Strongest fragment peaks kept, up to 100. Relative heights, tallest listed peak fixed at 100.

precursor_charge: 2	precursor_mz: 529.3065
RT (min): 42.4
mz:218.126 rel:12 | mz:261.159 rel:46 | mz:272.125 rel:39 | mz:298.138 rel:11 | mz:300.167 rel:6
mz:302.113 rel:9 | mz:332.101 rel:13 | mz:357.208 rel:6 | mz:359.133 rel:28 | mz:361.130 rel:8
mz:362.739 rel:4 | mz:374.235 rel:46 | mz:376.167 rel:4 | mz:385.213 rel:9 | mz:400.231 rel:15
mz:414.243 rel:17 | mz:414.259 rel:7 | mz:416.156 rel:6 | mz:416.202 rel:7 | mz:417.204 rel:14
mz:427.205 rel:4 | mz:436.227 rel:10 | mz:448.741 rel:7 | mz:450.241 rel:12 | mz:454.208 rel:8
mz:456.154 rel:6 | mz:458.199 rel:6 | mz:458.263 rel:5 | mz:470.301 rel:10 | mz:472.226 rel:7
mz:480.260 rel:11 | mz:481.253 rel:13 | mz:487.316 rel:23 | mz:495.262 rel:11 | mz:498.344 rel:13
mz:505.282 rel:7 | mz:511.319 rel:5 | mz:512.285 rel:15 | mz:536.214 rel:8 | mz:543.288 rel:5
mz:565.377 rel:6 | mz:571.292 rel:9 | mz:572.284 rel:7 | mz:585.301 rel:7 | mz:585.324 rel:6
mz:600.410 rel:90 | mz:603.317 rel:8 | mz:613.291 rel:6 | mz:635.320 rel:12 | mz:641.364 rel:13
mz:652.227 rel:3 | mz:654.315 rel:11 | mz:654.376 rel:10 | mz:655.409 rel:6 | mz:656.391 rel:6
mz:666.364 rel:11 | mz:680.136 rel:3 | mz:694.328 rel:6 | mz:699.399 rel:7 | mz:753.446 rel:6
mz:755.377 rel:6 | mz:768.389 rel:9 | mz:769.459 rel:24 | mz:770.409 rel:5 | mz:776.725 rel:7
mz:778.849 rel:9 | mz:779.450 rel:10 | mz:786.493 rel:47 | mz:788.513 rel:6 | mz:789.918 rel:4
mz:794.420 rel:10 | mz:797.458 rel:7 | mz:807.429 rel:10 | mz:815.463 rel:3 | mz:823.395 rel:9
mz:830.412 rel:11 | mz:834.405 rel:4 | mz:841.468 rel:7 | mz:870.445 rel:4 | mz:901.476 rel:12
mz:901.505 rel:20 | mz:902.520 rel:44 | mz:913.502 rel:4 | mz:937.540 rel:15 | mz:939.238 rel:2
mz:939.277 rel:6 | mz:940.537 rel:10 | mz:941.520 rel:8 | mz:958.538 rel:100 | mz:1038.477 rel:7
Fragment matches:
m/z 958.538: y8+
m/z 600.410: y5+
m/z 786.493: y6+
m/z 374.235: y3+
m/z 261.159: y2+
m/z 272.125: b3+
m/z 359.133: int GDW
m/z 769.459: y6-NH3+
m/z 487.316: y4+
m/z 901.505: y7+
m/z 666.364: b6-H2O+
m/z 470.301: y4-NH3+
m/z 940.537: y8-H2O+
m/z 779.450: b7-H2O+
m/z 302.113: int DW
m/z 571.292: b5+
m/z 941.520: y8-NH3+
m/z 797.458: b7+
m/z 458.199: b4+
m/z 357.208: y3-NH3+
Peptide candidates: {"VGDWLILNK": "near certain, 99%"}
Modified residues: none | Elemental formula: C50H80N12O13 | Theoretical neutral mass: 1056.5968 Da | Precursor error: +1.6 ppm | Intensity explained: 48% | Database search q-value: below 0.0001 | From protein: tRNA modification GTPase MnmE (mnmE, B8GW34) | Position in protein: 316-324 | Species: Caulobacter vibrioides | Residues whose order the peaks leave open: N8-K9

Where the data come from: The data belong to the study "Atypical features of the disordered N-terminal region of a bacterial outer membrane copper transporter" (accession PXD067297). Sample origin: Caulobacter vibrioides NA1000. The digest was prepared with trypsin. Tandem mass spectra were obtained on timsTOF Pro.